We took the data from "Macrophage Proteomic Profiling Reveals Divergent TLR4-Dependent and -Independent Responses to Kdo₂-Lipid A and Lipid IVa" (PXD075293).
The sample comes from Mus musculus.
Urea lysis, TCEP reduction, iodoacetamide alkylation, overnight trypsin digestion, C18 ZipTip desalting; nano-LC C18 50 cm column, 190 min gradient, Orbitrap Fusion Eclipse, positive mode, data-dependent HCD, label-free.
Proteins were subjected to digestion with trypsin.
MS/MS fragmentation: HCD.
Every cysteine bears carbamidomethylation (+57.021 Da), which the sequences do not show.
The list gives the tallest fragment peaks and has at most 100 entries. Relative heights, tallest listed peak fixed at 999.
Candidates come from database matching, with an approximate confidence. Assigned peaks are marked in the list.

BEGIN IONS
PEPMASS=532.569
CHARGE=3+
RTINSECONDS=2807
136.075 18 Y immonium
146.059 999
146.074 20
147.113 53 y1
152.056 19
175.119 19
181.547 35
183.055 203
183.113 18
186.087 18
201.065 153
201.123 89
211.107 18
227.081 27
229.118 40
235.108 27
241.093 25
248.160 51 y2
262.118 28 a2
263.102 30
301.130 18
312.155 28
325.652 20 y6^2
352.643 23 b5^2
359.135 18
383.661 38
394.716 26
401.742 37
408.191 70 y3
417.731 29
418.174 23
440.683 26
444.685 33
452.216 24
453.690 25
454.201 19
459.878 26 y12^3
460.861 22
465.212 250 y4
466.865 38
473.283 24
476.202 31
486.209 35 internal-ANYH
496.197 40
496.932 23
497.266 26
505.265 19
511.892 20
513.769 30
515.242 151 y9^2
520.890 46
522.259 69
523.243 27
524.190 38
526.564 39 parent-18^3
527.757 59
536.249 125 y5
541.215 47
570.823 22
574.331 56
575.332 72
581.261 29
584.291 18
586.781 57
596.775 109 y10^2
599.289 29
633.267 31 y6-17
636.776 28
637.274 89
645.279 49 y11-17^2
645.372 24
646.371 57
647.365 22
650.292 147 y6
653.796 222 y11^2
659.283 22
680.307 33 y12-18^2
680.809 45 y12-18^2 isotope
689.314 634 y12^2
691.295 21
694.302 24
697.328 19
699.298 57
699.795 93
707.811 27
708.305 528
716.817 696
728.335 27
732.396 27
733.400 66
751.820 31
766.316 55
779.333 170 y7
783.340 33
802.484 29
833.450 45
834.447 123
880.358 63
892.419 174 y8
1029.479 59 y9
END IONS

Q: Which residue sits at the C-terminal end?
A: K (lysine).

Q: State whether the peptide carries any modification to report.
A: Yes. Modification list: dioxidation on W1.

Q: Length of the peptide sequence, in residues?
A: Peptide length = 13 residues.

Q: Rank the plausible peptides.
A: {"W(+31.99)ANYHLENAGCTK": "probable, 90%"}